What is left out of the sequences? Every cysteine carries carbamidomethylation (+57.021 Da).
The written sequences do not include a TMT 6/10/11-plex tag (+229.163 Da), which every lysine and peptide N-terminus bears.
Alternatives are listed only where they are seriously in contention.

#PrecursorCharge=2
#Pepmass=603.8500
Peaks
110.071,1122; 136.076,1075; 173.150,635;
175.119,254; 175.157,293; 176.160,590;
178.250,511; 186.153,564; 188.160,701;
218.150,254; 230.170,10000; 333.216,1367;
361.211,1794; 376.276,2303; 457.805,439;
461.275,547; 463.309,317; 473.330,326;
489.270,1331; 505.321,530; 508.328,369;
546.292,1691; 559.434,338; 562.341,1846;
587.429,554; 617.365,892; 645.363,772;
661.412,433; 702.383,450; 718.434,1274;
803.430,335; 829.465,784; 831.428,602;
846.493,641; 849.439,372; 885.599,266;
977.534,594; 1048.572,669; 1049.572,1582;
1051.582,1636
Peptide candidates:
1) MQGVGEK (prob. 0.99)
PTMs: only the fixed ones
Chemical formula: C46[13C]8H93N11[15N]2O15S
Calculated monoisotopic mass: 1205.6844 Da
Mass error: +0.9 ppm
Bonds covered: 6 of 6
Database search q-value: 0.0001
Protein: Ubiquitin carboxyl-terminal hydrolase 22 (USP22, Q9UPT9)
Protein's organism: Homo sapiens
Measured neutral mass: 1205.685 Da
Peak identities: 376.28 (y1 +K); 505.32 (y2 +E); 562.34 (y3 +G); 661.41 (y4 +V); 718.43 (y5 +G); 846.49 (y6 +Q); 361.21 (b1 +M); 489.27 (b2 +Q); 546.29 (b3 +G); 645.36 (b4 +V); 702.38 (b5 +G); 831.43 (b6 +E); 829.47 (y6-NH3); 333.22 (a1); 461.28 (a2); 617.37 (a4); 803.43 (a6); 230.17 (cleaved tag)

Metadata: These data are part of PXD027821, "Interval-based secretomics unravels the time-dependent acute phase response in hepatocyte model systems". The sample was obtained from Homo sapiens. Cleavage enzyme: trypsin. Instrument of acquisition: Q Exactive.